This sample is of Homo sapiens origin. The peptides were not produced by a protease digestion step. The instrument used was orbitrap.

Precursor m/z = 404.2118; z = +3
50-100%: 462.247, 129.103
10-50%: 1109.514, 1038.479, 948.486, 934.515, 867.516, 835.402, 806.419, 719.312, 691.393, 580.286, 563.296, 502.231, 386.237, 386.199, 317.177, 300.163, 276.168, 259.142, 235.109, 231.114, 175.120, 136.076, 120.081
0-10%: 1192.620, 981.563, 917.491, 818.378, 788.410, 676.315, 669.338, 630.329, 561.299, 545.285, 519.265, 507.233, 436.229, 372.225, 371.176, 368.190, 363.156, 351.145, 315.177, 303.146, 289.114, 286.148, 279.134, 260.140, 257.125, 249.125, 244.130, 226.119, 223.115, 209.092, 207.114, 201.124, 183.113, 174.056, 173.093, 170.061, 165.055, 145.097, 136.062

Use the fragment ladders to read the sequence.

The precursor sits at m/z 404.2118 with charge 3+, so the neutral mass is 1209.614 Da.

y series from the C-terminal end, starting value H2O + H+ (19.018):
y1 175.120: +156.102 = R
y2 276.168: +101.048 = T
y3 462.247: +186.079 = W
y4 563.296: +101.049 = T
y5 691.393: +128.097 = K
y6 806.419: +115.026 = D
y7 934.515: +128.096 = K
Remaining mass between the last y ion and MH+: 276.11 = a gap (could be E + F, in either order)

These steps get as far as <276.11>KDKTWTR, leaving the gaps open.

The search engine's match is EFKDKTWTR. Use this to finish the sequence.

276.11 = EF (calculated 276.111)
The peptide's calculated mass is 1209.614 Da.

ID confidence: secure, 99%
Labelled peaks: imm. F 120.08, y1 175.12, y3-NH3(2+) 223.12, a2 249.13, y2-NH3 259.14, y2 276.17, internal KDK 372.23, y3 462.25, b4-H2O 502.23, y4-H2O 545.29, y4 563.30, b5-H2O 630.33, y5 691.39, y6-H2O 788.41, y6 806.42, y7-NH3 917.49, y7 934.52